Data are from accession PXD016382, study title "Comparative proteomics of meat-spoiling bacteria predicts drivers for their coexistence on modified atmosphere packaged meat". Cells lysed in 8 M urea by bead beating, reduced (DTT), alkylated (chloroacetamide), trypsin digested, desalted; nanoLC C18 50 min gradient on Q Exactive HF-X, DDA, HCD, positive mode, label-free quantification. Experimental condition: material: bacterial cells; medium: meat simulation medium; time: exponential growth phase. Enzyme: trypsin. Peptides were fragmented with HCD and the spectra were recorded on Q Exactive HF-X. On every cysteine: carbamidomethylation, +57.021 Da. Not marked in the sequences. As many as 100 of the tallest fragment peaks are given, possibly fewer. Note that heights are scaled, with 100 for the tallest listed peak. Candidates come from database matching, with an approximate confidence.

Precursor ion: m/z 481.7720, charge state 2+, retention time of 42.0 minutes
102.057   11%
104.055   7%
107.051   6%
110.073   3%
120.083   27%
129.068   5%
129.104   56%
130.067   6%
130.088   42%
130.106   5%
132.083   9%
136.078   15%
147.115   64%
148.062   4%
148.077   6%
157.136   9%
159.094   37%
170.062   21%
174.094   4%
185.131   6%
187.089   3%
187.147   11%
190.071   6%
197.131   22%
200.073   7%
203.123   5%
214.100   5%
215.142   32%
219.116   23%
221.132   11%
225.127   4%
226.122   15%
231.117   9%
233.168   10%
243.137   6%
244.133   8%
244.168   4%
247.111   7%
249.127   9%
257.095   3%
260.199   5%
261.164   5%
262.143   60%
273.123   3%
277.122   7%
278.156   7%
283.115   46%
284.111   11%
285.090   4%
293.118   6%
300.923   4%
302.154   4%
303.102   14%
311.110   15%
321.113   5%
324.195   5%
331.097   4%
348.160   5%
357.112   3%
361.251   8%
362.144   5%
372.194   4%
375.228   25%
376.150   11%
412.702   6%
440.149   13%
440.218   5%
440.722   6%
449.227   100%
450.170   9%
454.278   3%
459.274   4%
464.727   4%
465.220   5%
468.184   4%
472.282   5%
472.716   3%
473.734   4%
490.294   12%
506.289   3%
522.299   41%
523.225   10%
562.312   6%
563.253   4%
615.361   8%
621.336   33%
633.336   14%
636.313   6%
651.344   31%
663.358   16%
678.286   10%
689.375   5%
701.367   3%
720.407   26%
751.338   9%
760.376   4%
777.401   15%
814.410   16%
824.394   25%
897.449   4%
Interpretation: EIVMETIK
Confidence in the match: 99%
Chemical formula: C42H75N9O14S
Monoisotopic mass: 961.5154 Da
Cleavages seen: 6 of 7
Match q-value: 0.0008
Protein's organism: Carnobacterium divergens
Neutral mass: 961.529 Da
Order not fixed by the main ion series: E1-I2
Peaks accounted for:
y1: 147.115
y2: 260.199
y3: 361.251
y4: 490.294
y5: 621.336
y6: 720.407
b2: 243.137
y1-H2O: 129.104
y1-NH3: 130.088
y4-H2O: 472.282
b2-H2O: 225.127
b3-H2O: 324.195
a1: 102.057
a2: 215.142
internal MET: 362.144
Imm-M: 104.055
y1-H2O M+1: 130.106
Probably mixed in: M[Oxidation]YEFLDK (2+, m/z 481.23): y2 262.143, b2 311.110, y3 375.228, y4 522.299, y5 651.344, y6 814.410